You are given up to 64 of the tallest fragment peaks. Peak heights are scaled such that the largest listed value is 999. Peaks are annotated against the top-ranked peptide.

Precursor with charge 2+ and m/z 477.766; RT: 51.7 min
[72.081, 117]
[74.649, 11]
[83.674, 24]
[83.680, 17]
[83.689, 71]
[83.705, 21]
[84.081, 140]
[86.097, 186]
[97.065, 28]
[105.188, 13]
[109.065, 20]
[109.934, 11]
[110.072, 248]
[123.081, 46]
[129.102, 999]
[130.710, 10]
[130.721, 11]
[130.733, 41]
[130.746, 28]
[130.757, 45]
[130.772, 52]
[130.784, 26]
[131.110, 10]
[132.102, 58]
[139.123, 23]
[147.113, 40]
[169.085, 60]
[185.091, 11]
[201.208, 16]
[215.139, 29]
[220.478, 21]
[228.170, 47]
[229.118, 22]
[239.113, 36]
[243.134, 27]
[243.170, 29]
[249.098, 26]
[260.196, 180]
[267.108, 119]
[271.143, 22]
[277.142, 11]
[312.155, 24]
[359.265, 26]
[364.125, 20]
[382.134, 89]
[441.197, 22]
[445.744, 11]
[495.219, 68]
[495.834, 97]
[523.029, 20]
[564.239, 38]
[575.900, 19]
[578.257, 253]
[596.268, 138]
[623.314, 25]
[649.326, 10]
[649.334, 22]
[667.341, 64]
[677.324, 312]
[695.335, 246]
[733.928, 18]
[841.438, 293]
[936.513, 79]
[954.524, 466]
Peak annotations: {"immonium V": 72.081, "immonium K-NH3": 84.081, "immonium L/I": 86.097, "immonium H": 110.072, "y1": 132.102, "internal LT": 215.139, "internal VK": 228.170, "internal DL": 229.118, "a2": 239.113, "y2-NH3": 243.170, "b2-H2O": 249.098, "y2": 260.196, "b2": 267.108, "y3": 359.265, "b3-H2O": 364.125, "b3": 382.134, "b4": 495.219, "b5-H2O": 578.257, "b5": 596.268, "a6": 667.341, "b6-H2O": 677.324, "b6": 695.335, "parent": 954.524}
Sequence: HEDLTVKI
ID confidence: very high
Runners-up: none in contention
PTMs: none
Molecular formula: C42H71N11O14
Matched intensity: 55%
Bond coverage: 6 of 7
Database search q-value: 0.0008
From protein: Serine/threonine-protein kinase B-raf (BRAF, P15056)
Residues: 585-592
Protein's organism: Homo sapiens
Order not fixed by the main ion series: H1-E2

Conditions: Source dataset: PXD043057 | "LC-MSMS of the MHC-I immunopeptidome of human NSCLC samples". The analysed material came from Homo sapiens. There was no protease digestion in this experiment. Mass spectrometer used: orbitrap.